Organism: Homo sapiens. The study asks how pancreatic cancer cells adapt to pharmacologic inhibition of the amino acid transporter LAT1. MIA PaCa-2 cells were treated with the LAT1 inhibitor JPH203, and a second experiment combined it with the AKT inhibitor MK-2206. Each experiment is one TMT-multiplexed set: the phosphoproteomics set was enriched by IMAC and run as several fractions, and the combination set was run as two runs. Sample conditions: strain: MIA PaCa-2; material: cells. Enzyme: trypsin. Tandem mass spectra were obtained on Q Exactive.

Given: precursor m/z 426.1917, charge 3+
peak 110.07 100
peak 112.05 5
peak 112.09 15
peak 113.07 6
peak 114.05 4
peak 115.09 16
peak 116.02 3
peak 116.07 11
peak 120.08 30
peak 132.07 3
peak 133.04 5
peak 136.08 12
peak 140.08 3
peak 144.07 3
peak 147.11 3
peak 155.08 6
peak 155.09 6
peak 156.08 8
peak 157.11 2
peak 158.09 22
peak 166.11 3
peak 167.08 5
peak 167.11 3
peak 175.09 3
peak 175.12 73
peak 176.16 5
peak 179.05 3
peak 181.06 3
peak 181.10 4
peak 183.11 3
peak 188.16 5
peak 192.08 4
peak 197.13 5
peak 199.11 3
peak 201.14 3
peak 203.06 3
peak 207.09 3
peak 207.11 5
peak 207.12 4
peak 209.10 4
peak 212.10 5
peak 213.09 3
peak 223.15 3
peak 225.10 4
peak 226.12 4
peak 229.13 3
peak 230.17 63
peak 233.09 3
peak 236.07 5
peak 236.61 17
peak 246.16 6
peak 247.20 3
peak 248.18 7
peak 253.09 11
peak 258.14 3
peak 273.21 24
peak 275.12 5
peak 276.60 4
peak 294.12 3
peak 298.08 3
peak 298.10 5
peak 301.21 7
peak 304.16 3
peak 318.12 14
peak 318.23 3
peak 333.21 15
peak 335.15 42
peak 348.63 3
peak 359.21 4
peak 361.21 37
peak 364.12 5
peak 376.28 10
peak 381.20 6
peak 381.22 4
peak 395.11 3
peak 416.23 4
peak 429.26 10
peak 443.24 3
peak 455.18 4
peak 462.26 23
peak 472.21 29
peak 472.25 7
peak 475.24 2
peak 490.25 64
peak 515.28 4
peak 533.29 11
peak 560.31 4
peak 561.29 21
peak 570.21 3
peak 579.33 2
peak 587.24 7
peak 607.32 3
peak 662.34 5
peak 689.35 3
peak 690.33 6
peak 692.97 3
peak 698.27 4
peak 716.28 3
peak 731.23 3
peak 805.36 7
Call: (tmt)-MEAEDHC(cam)R
Confidence: confident, 99%
Competing matches: -
Modifications: a TMT 6/10/11-plex tag on the N-terminus and carbamidomethylation on C7 | Formula: C47[13C]4H82N15[15N]O18S2 | Monoisotopic mass: 1275.5539 Da | Error: -0.5 ppm | Intensity explained: 63% | Bonds covered: 7 of 7 | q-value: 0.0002 | Organism: Homo sapiens | Neutral mass: 1275.553 Da | Stretches of unproven order: none
What each peak is: 175.12 y1 +R, 335.15 y2 +C(cam), 472.21 y3 +H, 236.61 y3^2+, 587.24 y4 +D, 294.12 y4^2+, 716.28 y5 +E, 361.21 b1 +(tmt)-M, 490.25 b2 +E, 561.29 b3 +A, 690.33 b4 +E, 805.36 b5 +D, 157.11 y1-H2O, 158.09 y1-NH3, 318.12 y2-NH3, 455.18 y3-NH3, 570.21 y4-NH3, 698.27 y5-H2O, 333.21 a1, 462.26 a2, 533.29 a3, 662.34 a4, 225.10 int. DH-CO, 253.09 int. DH, 298.10 int. HC(cam), 110.07 imm(H), 112.09 imm(R-NH3), 133.04 imm(C(cam)), 230.17 whole tag